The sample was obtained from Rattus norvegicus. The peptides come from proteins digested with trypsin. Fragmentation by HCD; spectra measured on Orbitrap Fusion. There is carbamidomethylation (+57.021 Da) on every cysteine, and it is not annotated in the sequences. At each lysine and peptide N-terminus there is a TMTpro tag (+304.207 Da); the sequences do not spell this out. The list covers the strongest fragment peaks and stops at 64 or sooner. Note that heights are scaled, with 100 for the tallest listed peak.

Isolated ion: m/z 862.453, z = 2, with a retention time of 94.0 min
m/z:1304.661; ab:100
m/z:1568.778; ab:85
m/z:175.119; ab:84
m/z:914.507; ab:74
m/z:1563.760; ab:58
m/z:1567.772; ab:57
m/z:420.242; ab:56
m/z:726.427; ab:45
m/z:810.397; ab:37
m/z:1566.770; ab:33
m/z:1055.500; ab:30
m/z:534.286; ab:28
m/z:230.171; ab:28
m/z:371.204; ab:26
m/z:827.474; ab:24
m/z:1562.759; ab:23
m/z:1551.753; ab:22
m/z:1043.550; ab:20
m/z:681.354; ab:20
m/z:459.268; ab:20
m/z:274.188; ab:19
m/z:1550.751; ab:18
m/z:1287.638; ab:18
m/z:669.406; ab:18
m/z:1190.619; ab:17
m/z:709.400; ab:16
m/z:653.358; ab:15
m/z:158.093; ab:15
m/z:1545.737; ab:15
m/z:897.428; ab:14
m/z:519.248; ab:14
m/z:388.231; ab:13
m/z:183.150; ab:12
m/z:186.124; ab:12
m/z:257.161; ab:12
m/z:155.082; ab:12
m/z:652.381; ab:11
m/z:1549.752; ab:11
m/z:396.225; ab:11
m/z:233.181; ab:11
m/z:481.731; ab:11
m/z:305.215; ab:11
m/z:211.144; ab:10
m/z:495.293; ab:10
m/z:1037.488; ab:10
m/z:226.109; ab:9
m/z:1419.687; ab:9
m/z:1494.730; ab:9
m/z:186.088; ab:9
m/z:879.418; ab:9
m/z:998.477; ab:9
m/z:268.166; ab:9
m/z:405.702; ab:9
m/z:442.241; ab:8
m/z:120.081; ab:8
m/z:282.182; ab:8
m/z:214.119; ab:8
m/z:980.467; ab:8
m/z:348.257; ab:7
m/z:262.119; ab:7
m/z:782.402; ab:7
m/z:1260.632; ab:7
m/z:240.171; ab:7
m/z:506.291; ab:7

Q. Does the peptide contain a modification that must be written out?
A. No modifications to list.

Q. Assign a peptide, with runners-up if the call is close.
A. DNFESTGPLANVR
Assignment confidence: 0.99
Competing matches: none

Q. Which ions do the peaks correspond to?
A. 175.119 is y1 +R, 274.188 is y2 +V, 388.231 is y3 +N, 459.268 is y4 +A, 669.406 is y6 +PL, 726.427 is y7 +G, 827.474 is y8 +T, 914.507 is y9 +S, 1043.550 is y10 +E, 1190.619 is y11 +F, 1304.661 is y12 +N, 420.242 is b1 +D, 534.286 is b2 +N, 681.354 is b3 +F, 810.397 is b4 +E, 897.428 is b5 +S, 998.477 is b6 +T, 1055.500 is b7 +G, 158.093 is y1-NH3, 257.161 is y2-NH3, 371.204 is y3-NH3, 442.241 is y4-NH3, 652.381 is y6-NH3, 709.400 is y7-NH3, 1287.638 is y12-NH3, 879.418 is b5-H2O, 980.467 is b6-H2O, 1037.488 is b7-H2O, 506.291 is a2, 653.358 is a3, 782.402 is a4, 155.082 is internal GP, 183.150 is internal PL-CO, 186.088 is internal AN, 186.124 is internal NV-CO, 211.144 is internal PL, 214.119 is internal NV, 262.119 is internal NF, 268.166 is internal GPL, 282.182 is internal PLA, 396.225 is internal PLAN, 495.293 is internal PLANV, 120.081 is imm(F), 305.215 is tag ion

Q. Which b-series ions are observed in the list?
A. b1, b2, b3, b4, b5, b6 and b7.

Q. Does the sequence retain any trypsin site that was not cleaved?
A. None were missed.

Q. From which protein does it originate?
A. Nitric oxide synthase 1 (Nos1, P29476), residues 866 to 878 (not unique: other genes encoding it, 1).